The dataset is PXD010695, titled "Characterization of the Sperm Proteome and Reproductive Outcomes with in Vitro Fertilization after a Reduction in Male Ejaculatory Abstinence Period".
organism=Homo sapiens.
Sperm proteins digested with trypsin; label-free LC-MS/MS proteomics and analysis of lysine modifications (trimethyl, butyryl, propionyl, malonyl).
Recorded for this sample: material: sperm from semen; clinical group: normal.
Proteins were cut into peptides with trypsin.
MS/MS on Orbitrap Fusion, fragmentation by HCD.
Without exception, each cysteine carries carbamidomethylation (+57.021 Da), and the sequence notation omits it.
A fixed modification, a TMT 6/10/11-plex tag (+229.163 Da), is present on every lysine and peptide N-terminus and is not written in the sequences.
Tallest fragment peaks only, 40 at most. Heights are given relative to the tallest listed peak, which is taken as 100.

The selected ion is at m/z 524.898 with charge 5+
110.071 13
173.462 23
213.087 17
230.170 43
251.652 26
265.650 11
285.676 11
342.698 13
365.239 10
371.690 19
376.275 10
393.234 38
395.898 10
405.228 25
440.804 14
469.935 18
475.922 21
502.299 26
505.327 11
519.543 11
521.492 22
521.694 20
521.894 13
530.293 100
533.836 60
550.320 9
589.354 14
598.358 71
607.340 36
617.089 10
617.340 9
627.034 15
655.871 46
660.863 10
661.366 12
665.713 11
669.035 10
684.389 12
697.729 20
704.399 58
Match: YHPDKNPDEGEKFK
Reliability: 0.99
Alternatives: none
Theoretical neutral mass: 2619.4468 Da
Share of listed intensity explained: 83%
Bond coverage: 11 of 13
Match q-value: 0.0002
Residues whose order the peaks leave open: P3-D4, K12-F13
Peak identities:
110.071 13 Imm-H
173.462 23 unknown
213.087 17 PD internal
230.170 43 cleaved tag
251.652 26 unknown
265.650 11 b2 2+
285.676 11 unknown
342.698 13 unknown
365.239 10 a1
371.690 19 b4 2+
376.275 10 y1
393.234 38 b1
395.898 10 unknown
405.228 25 b6 3+
440.804 14 y3 2+
469.935 18 y8 3+
475.922 21 b8 3+
502.299 26 a2
505.327 11 y4 2+
519.543 11 unknown
521.492 22 parent-NH3 5+
521.694 20 parent-NH3 5+ isotope
521.894 13 parent-NH3 5+ 2nd isotope
530.293 100 b2
533.836 60 y5 2+
550.320 9 b5 2+
589.354 14 y6-H2O 2+
598.358 71 y6 2+
607.340 36 b6 2+
617.089 10 unknown
617.340 9 unknown
627.034 15 y10 3+
655.871 46 b7 2+
660.863 10 unknown
661.366 12 unknown
665.713 11 unknown
669.035 10 unknown
684.389 12 PDKN internal
697.729 20 y12 3+
704.399 58 y8 2+